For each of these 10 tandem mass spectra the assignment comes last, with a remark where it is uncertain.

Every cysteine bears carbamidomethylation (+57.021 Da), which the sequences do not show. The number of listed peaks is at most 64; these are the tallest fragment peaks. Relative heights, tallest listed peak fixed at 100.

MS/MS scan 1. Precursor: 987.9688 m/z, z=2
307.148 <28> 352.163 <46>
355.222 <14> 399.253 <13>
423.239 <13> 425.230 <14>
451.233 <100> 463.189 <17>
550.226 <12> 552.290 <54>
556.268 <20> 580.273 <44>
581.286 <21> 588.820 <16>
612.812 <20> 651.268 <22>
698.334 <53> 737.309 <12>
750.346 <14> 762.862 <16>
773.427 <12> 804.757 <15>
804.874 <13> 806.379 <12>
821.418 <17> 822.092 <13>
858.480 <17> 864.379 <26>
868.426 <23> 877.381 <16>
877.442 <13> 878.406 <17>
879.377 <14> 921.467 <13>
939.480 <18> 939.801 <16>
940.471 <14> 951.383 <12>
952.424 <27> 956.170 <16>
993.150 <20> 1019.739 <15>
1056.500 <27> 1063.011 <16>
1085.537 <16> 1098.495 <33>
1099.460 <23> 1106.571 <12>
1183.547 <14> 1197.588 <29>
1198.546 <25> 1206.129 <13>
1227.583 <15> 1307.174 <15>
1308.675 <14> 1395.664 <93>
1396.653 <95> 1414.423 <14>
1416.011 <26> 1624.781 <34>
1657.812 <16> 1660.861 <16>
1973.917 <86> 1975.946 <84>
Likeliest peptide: GFFVQ[+0.9840]PTVFSNVTDEMR
Confidence: firm
Monoisotopic mass: 1973.9193 Da
Annotation:
mz,ion
352.16,b3
423.24,a4
451.23,b4
550.23,y4
580.27,b5
651.27,y5
698.33,y12++
750.35,y6
762.86,y13++
864.38,y7
877.44,b8
1098.50,y9
1395.66,y12

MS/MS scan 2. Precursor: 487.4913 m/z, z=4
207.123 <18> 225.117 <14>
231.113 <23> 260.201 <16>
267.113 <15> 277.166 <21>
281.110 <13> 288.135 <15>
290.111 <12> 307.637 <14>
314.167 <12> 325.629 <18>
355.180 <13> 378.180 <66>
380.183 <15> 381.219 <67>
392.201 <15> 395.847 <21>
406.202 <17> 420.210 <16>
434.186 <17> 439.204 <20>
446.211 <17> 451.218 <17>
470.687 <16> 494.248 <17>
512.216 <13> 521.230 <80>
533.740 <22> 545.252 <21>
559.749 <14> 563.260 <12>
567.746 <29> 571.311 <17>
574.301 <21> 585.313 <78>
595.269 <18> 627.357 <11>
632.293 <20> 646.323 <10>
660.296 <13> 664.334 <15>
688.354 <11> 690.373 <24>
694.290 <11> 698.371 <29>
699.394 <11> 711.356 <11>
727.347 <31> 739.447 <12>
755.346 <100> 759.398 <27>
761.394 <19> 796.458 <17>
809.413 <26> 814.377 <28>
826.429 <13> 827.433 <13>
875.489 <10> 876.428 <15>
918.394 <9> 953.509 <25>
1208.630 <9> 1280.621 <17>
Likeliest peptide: [+26.0157]-ELHDPHYFSPIGFPHK
Confidence: speculative
Annotation:
mz,ion
378.18,b6++
381.22,y3
406.20,b3
439.20,GFPH internal
521.23,b4
567.75,b9-H2O++
585.31,y5
727.35,a6
755.35,b6
918.39,b7

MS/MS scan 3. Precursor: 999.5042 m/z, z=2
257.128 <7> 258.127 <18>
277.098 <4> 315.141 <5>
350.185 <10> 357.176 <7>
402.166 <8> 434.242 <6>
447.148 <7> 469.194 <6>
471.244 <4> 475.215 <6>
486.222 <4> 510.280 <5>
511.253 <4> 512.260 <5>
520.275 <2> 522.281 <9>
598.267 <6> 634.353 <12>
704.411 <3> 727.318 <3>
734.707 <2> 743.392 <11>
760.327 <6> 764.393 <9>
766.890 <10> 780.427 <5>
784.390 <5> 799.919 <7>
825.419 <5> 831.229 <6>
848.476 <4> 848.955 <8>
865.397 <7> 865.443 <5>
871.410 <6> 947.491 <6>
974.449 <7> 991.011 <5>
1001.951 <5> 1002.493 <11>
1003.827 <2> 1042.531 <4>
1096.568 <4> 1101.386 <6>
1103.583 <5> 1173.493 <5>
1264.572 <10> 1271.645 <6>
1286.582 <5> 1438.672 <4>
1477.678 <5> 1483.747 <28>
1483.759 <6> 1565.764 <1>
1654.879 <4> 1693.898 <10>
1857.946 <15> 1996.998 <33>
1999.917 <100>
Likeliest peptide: [+26.0157]-DYPLPDVAHVTMLSASQK
Confidence: tentative
Annotation:
mz,ion
402.17,b3
520.28,y5
727.32,b6
764.39,y7
865.44,y8
947.49,y9-NH3
1483.76,y14
1565.76,b14
1693.90,y16

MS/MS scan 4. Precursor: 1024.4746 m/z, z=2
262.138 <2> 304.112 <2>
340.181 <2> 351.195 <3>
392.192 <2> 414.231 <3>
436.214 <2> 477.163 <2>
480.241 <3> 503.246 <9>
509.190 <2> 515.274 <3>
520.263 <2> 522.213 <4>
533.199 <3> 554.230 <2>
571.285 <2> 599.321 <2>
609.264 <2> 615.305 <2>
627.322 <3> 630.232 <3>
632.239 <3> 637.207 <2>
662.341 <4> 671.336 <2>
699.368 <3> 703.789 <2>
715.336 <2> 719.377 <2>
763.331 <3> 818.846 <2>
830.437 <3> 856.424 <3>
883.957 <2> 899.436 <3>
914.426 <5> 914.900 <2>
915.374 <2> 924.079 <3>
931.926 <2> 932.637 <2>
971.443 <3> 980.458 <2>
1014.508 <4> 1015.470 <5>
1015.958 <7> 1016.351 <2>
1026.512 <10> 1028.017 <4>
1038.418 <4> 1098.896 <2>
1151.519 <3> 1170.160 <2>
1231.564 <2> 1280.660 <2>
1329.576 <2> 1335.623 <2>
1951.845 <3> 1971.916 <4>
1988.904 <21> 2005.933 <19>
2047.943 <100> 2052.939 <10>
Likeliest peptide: VSLNTFGHDEFSSFEFGK
Confidence: good
Monoisotopic mass: 2046.9323 Da
Annotation:
mz,ion
351.20,y3
414.23,b4
480.24,y4
515.27,b5
627.32,y5
662.34,b6
719.38,b7
856.42,b8
971.44,b9
1015.47,p-H2O++
1015.96,p-NH3++
1329.58,y11

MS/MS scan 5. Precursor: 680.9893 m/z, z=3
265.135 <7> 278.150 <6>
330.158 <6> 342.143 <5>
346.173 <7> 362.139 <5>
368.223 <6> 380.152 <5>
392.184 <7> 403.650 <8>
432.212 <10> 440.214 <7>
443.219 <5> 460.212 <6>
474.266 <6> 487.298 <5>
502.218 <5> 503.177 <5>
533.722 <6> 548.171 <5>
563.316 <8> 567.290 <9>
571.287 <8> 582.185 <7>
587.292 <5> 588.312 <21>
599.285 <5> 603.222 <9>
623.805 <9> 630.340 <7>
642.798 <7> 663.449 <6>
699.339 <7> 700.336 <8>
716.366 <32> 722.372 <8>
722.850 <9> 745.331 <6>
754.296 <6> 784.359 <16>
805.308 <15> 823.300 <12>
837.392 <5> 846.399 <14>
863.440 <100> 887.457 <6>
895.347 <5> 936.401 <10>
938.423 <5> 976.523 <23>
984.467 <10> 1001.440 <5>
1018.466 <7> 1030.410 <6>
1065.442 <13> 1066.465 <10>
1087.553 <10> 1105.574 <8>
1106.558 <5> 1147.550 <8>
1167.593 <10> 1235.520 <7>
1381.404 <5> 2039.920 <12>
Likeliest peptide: M[+15.9949]KDDTESLEIFQNEVAR
Confidence: good
Monoisotopic mass: 2039.9470 Da
Annotation:
mz,ion
403.65,b7-NH3++
474.27,y4
571.29,y5-NH3
588.31,y5
699.34,y6-NH3
716.37,y6
784.36,b13++
805.31,b7-H2O
823.30,b7
846.40,y7-NH3
863.44,y7
936.40,b8
976.52,y8
1001.44,b9-CH4SO
1065.44,b9
1087.55,y9-H2O
1105.57,y9

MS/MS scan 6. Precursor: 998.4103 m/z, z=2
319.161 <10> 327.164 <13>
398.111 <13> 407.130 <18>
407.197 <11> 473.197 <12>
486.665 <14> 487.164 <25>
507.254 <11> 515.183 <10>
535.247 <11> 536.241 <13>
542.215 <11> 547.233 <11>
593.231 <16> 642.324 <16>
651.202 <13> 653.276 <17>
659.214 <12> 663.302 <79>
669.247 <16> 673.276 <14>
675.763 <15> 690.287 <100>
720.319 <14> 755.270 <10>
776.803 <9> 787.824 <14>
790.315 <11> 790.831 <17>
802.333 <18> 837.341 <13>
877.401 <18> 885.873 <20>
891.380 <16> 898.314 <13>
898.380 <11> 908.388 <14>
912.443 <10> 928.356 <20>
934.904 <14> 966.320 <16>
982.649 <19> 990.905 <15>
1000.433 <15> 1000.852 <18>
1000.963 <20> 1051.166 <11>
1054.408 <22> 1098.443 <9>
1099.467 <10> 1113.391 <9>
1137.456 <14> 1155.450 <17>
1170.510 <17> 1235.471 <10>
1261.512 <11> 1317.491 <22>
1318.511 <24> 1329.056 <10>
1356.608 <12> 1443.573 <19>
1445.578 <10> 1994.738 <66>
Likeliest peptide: EPPTQQCGSSSFPCNN[+0.9840]GK
Confidence: fair
Annotation:
mz,ion
319.16,y3
327.16,PTQ internal
407.20,b4-H2O
487.16,PCNN[+0.9840] internal
535.25,b5-H2O
536.24,b5-NH3
593.23,y5
663.30,b6-H2O
690.29,y6
837.34,y7
898.38,b8
1054.41,b10-H2O
1098.44,y10
1137.46,y11-H2O
1443.57,y13

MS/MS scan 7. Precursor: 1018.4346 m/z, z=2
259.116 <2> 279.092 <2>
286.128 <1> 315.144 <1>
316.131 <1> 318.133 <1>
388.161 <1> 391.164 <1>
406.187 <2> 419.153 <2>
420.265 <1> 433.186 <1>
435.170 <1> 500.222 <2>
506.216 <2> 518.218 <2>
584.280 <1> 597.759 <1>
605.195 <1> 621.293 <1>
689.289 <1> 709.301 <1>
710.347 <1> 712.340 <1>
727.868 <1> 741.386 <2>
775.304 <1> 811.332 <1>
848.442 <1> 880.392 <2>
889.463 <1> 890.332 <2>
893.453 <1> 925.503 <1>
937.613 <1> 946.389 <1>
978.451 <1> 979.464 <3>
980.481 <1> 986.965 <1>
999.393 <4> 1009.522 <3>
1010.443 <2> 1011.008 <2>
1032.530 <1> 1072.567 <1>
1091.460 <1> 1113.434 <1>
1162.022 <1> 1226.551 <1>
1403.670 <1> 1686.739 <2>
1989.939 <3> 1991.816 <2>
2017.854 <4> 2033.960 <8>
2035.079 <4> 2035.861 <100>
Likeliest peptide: YDATMVEINPMVEDSDGK with a sodium ion in place of a proton (+21.982 Da); the site is not settled
Confidence: tentative
Annotation:
mz,ion
279.09,b2
406.19,y4
999.39,y9
1113.43,y10

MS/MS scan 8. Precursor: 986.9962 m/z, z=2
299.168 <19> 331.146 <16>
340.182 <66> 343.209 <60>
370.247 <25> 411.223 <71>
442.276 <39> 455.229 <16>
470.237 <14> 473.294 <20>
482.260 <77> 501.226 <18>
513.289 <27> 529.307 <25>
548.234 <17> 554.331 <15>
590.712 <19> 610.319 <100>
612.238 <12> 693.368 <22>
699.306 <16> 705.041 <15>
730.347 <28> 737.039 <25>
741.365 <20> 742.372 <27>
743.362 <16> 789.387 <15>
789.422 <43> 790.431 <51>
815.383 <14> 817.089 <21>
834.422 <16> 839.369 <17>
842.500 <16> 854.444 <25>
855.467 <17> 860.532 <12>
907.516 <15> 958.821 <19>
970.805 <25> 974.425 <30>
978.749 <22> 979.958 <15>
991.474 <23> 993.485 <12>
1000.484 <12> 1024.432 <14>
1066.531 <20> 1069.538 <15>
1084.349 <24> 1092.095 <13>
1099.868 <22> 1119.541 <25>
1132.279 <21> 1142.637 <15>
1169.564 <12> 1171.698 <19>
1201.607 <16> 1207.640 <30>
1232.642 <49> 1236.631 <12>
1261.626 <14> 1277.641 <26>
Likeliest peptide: LVQ[-17.0265]AAQM[+15.9949]LQSDPYSVPAR
Confidence: speculative
Other candidates: LVQAAQ[-17.0265]M[+15.9949]LQSDPYSVPAR (speculative)
The site of the modification is ambiguous.
Annotation (first sequence):
mz,ion
343.21,y3
442.28,y4
529.31,y5
741.37,b7
789.42,y7
854.44,b8
991.47,y9
1069.54,b10
1119.54,y10
1232.64,y11

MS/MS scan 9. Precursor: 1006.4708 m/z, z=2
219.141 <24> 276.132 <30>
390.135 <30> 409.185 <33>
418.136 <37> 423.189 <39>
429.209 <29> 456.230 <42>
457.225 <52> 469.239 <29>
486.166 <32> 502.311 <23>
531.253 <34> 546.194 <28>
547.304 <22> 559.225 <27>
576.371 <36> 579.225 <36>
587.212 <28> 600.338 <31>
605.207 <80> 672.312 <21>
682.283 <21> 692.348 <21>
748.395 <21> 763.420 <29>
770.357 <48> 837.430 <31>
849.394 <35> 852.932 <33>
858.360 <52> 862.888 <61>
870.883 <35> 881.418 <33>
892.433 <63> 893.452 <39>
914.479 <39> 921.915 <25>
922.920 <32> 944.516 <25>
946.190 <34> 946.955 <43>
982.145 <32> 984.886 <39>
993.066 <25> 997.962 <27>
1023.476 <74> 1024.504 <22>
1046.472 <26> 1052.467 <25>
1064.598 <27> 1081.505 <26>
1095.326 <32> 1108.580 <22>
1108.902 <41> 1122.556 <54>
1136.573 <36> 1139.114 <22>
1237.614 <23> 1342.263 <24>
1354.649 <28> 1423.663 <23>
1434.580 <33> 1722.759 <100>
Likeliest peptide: GITW[+15.9949]GEDTLMEYLENPK
Confidence: speculative
Annotation:
mz,ion
456.23,b4-H2O
469.24,y4-H2O
531.25,b5
600.34,y5
858.36,b8-H2O
870.88,y14++
892.43,y7
997.96,p-NH3++
1023.48,y8
1136.57,y9
1237.61,y10
1722.76,y14-H2O

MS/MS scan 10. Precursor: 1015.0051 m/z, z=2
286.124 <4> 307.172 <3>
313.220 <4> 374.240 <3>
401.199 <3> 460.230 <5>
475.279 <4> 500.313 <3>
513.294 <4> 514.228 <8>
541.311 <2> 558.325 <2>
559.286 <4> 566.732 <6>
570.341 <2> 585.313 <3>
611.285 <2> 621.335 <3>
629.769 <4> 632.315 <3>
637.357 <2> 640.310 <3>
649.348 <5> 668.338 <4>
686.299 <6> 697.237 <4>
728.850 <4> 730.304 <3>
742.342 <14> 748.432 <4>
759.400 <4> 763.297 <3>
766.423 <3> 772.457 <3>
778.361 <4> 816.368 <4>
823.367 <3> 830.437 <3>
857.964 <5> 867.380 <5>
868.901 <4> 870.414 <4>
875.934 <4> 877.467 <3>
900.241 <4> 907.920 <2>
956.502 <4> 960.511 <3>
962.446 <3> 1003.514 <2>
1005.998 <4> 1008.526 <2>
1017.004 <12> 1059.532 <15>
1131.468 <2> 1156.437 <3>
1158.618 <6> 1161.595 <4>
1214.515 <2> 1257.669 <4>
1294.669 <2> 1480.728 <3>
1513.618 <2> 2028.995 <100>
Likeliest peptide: [+26.0157]-VCIDSEHSSDTLLATLNK
Confidence: tentative
Annotation:
mz,ion
286.12,b2
374.24,y3
475.28,y4
514.23,b4
730.30,b6
742.34,b13++
867.38,b7
875.93,b16-H2O++
1006.00,p-H2O++
1156.44,b10
2029.00,p

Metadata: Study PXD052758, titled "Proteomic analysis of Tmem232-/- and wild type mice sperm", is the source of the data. The sample derives from Mus musculus. The proteins were cleaved with trypsin. The mass spectrometer used for acquisition was timsTOF Pro. Fragment m/z values are singly charged equivalents where a charge could be assigned, and as recorded otherwise.